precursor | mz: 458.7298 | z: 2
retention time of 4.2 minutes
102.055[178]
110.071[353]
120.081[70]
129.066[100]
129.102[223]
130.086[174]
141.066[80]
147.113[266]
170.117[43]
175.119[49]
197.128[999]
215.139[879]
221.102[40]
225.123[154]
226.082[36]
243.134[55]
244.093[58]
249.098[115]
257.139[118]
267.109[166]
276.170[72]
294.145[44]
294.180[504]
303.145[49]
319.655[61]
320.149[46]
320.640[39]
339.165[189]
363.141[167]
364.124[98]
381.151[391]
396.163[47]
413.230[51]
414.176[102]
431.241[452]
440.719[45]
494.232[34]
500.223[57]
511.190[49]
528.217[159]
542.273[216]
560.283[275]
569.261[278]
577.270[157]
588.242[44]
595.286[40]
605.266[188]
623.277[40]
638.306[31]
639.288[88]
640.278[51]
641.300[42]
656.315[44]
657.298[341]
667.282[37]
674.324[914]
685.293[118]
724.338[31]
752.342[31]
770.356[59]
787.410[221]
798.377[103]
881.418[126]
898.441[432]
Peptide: ELNEHFK (99%)
Chemical formula: C41H61N11O13 | Calculated mass: 915.4450 Da | Share of listed intensity explained: 68% | Residues whose order the peaks leave open: none
Ions assigned: 102.055 [a1], 110.071 [immonium H], 120.081 [immonium F], 129.102 [y1-H2O], 130.086 [y1-NH3], 147.113 [y1], 215.139 [a2], 225.123 [b2-H2O], 226.082 [internal NE-H2O], 243.134 [b2], 244.093 [internal NE], 249.098 [internal EH-H2O], 267.109 [internal EH], 276.170 [y2-H2O], 294.180 [y2], 339.165 [b3-H2O], 363.141 [internal NEH-H2O], 381.151 [internal NEH], 396.163 [internal EHF-H2O], 413.230 [y3-H2O], 414.176 [internal EHF], 431.241 [y3], 494.232 [internal LNEH], 528.217 [internal NEHF], 542.273 [y4-H2O], 560.283 [y4], 595.286 [a5], 605.266 [b5-H2O], 623.277 [b5], 656.315 [y5-H2O], 657.298 [y5-NH3], 674.324 [y5], 752.342 [b6-H2O], 770.356 [b6], 787.410 [y6]

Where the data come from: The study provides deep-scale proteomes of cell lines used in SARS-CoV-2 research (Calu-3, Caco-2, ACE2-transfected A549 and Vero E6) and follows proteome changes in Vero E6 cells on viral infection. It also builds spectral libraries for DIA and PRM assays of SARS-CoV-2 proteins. The protein sample was treated with trypsin for digestion. These spectra were measured on Orbitrap Fusion Lumos.